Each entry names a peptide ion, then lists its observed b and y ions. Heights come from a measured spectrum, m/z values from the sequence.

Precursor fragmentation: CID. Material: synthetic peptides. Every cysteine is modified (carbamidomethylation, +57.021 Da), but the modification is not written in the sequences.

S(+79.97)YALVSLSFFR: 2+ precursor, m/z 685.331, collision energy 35
756.404: 100.0 (y6)
556.288: 64.0 (y4)
402.106: 62.0 (b3)
855.472: 60.0 (y7)
614.259: 47.0 (b5)
669.372: 36.0 (y5)
469.256: 34.0 (y3)
968.556: 28.0 (y8)
515.190: 22.0 (b4)
322.187: 11.0 (y2)
331.069: 11.0 (b2)
1039.594: 10.0 (y9)
814.375: 8.0 (b7)
901.407: 6.0 (b8)
484.782: 5.0 (y8++)
1195.543: 5.0 (b10)
520.300: 4.0 (y9++)
701.291: 4.0 (b6)
428.240: 3.0 (y7++)
1048.475: 2.0 (b9)

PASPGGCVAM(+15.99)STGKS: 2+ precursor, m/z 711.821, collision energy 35
627.776: 100.0 (y13++)
584.260: 86.0 (y12++)
1167.513: 66.0 (y12)
256.129: 16.0 (b3)
1254.545: 16.0 (y13)
697.319: 15.0 (y7)
479.246: 13.0 (y5)
1013.439: 12.0 (y10)
626.281: 10.0 (y6)
659.300: 10.0 (b14++)
944.396: 9.0 (b10)
1132.476: 9.0 (b12)
797.361: 8.0 (b9)
796.387: 7.0 (y8)
1070.460: 7.0 (y11)
663.295: 6.0 (y14++)
726.324: 6.0 (b8)
956.418: 6.0 (y9)
1189.498: 6.0 (b13)
392.214: 4.0 (y4)
627.255: 4.0 (b7)
291.166: 3.0 (y3)
507.223: 3.0 (y10++)
1031.428: 3.0 (b11)
467.225: 2.0 (b6)
535.734: 2.0 (y11++)
1325.582: 2.0 (y14)
410.203: 1.0 (b5)

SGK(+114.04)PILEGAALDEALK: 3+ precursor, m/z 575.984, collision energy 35
688.388: 100.0 (y6)
484.251: 95.0 (b4)
519.783: 88.0 (b10++)
759.425: 74.0 (y7)
790.420: 60.0 (b15++)
791.446: 47.0 (y14++)
387.199: 37.0 (b3)
733.878: 34.0 (b14++)
670.377: 31.0 (y13++)
420.235: 28.0 (b7++)
710.420: 25.0 (b6)
887.483: 24.0 (y9)
460.277: 23.0 (y4)
448.745: 21.0 (b8++)
444.245: 18.0 (y9++)
508.767: 18.0 (y10++)
839.462: 18.0 (b7)
597.336: 15.0 (b5)
331.234: 12.0 (y3)
380.216: 11.0 (y7++)
633.838: 11.0 (b12++)
698.359: 11.0 (b13++)
830.462: 11.0 (y8)
260.197: 10.0 (y2)
355.713: 7.0 (b6++)
415.735: 7.0 (y8++)
565.309: 7.0 (y11++)
896.484: 7.0 (b8)
967.521: 6.0 (b9)
1038.558: 4.0 (b10)
344.697: 3.0 (y6++)
1016.526: 3.0 (y10)
242.629: 2.0 (b4++)
299.171: 1.0 (b5++)

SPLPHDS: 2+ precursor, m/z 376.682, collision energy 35
333.166: 100.0 (y6++)
455.188: 87.0 (y4)
568.273: 64.0 (y5)
324.161: 45.0 (b6++)
298.176: 41.0 (b3)
284.640: 39.0 (y5++)
185.092: 29.0 (b2)
358.136: 15.0 (y3)
532.288: 9.0 (b5)
221.077: 8.0 (y2)
665.325: 5.0 (y6)
266.648: 2.0 (b5++)
395.229: 2.0 (b4)
647.315: 2.0 (b6)

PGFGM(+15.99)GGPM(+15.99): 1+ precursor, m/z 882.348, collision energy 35
620.250: 100.0 (b7)
506.207: 93.6 (b5)
728.274: 93.6 (y7)
581.206: 65.4 (y6)
717.302: 44.9 (b8)
377.149: 39.7 (y4)
785.296: 38.5 (y8)
263.106: 33.3 (y2)
563.228: 30.8 (b6)
524.184: 26.9 (y5)
320.127: 20.5 (y3)
359.171: 10.3 (b4)
302.150: 5.1 (b3)

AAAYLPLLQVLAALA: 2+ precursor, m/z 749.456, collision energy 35
1008.645: 100.0 (y10)
490.266: 93.7 (b5)
1295.772: 93.7 (b13)
685.424: 37.5 (y7)
813.487: 31.2 (b8)
1224.735: 25.0 (b12)
1121.729: 18.7 (y11)
1153.698: 18.7 (b11)
377.182: 12.5 (b4)
557.366: 12.5 (y6)
700.403: 12.5 (b7)
941.545: 12.5 (b9)
1040.614: 12.5 (b10)
345.213: 6.2 (y4)
798.508: 6.2 (y8)

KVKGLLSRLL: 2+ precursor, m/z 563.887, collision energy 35
771.509: 100.0 (y7)
450.305: 97.0 (y8++)
899.604: 47.0 (y8)
499.840: 32.0 (y9++)
998.672: 32.0 (y9)
601.403: 28.0 (y5)
498.340: 27.0 (b9++)
441.798: 24.0 (b8++)
488.319: 19.0 (y4)
714.487: 15.0 (y6)
356.266: 11.0 (b3)
228.171: 9.0 (b2)
639.455: 9.0 (b6)
526.371: 8.0 (b5)
401.287: 4.0 (y3)
413.287: 3.0 (b4)
726.487: 3.0 (b7)
320.231: 2.0 (b6++)
882.588: 2.0 (b8)
245.186: 1.0 (y2)
386.258: 1.0 (y7++)
995.672: 1.0 (b9)

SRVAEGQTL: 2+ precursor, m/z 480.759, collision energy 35
415.212: 100.0 (b8++)
728.369: 59.0 (b7)
233.150: 36.0 (y2)
543.289: 31.0 (b5)
829.416: 22.0 (b8)
414.246: 16.0 (b4)
418.230: 9.0 (y4)
547.272: 9.0 (y5)
717.378: 8.0 (y7)
244.140: 7.0 (b2)
343.209: 5.0 (b3)
600.310: 4.0 (b6)
618.309: 3.0 (y6)
361.208: 2.0 (y3)
364.688: 2.0 (b7++)

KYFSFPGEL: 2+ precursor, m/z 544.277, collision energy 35
673.334: 100.0 (b5)
415.219: 99.0 (y4)
956.451: 42.0 (b8)
478.729: 41.0 (b8++)
526.266: 41.0 (b4)
439.234: 16.0 (b3)
562.287: 15.0 (y5)
649.319: 12.0 (y6)
796.388: 5.0 (y7)
292.166: 4.0 (b2)
385.697: 4.0 (b6++)
414.208: 4.0 (b7++)
770.387: 3.0 (b6)
827.409: 3.0 (b7)
261.145: 2.0 (y2)
263.637: 1.0 (b4++)
318.166: 1.0 (y3)

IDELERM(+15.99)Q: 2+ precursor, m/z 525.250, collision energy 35
579.255: 100.0 (y4)
450.213: 73.9 (y3)
821.382: 71.7 (y6)
692.340: 60.9 (y5)
471.245: 56.5 (b4)
358.161: 47.8 (b3)
229.118: 43.5 (b2)
903.424: 37.0 (b7)
468.708: 34.8 (y7++)
756.389: 34.8 (b6)
452.216: 26.1 (b7++)
600.288: 17.4 (b5)
936.409: 17.4 (y7)
294.112: 15.2 (y2)
411.195: 15.2 (y6++)